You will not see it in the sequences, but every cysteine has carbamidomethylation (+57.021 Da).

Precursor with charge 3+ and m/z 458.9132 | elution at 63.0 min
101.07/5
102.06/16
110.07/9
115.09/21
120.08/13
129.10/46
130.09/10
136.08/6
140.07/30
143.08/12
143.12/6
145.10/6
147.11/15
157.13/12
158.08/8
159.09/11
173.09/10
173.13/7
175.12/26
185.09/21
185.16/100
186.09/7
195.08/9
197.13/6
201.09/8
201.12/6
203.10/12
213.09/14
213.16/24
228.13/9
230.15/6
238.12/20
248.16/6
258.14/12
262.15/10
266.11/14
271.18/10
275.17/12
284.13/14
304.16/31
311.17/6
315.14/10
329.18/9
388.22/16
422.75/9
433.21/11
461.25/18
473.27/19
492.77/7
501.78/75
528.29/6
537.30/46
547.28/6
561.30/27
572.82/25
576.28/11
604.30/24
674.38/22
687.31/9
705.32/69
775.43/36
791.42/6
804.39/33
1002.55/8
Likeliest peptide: ETAAGGLTLKEER (prob. 99%)
Modified residues: none | Chemical formula: C57H99N17O22 | Theoretical neutral mass: 1373.7151 Da | Precursor error: +2.0 ppm | Backbone bonds with an ion: 10 of 12 | From protein: Symplekin (SYMPK, Q92797) | Position in protein: 1230-1242 | Taxon: Homo sapiens
Identified fragments:
101.07/5 = ?
102.06/16 = a1
110.07/9 = ?
115.09/21 = ?
120.08/13 = ?
129.10/46 = ?
130.09/10 = ?
136.08/6 = ?
140.07/30 = ?
143.08/12 = ?
143.12/6 = ?
145.10/6 = ?
147.11/15 = ?
157.13/12 = ?
158.08/8 = ?
159.09/11 = ?
173.09/10 = ?
173.13/7 = ?
175.12/26 = y1
185.09/21 = ?
185.16/100 = ?
186.09/7 = AGG internal
195.08/9 = ?
197.13/6 = ?
201.09/8 = ?
201.12/6 = ?
203.10/12 = a2
213.09/14 = b2-H2O
213.16/24 = ?
228.13/9 = GGL internal
230.15/6 = ?
238.12/20 = ?
248.16/6 = ?
258.14/12 = ?
262.15/10 = ?
266.11/14 = ?
271.18/10 = ?
275.17/12 = ?
284.13/14 = b3-H2O
304.16/31 = y2
311.17/6 = ?
315.14/10 = ?
329.18/9 = y5-NH3^2+
388.22/16 = y6^2+
422.75/9 = ?
433.21/11 = y3
461.25/18 = ?
473.27/19 = y8^2+
492.77/7 = y9-H2O^2+
501.78/75 = y9^2+
528.29/6 = y10-H2O^2+
537.30/46 = y10^2+
547.28/6 = ?
561.30/27 = y4
572.82/25 = y11^2+
576.28/11 = ?
604.30/24 = ?
674.38/22 = y5
687.31/9 = ?
705.32/69 = ?
775.43/36 = y6
791.42/6 = ?
804.39/33 = ?
1002.55/8 = ?

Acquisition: The sample was prepared from Homo sapiens. The sample: strain: primary erythroid progenitor (CFU-E) cells; material: whole cell lysate; clinical group: healthy donor; treatment: unstimulated, growth factor deprived; method: label-free LC-MS/MS, Q Exactive. Proteins were subjected to digestion with trypsin. Peptides were fragmented with HCD.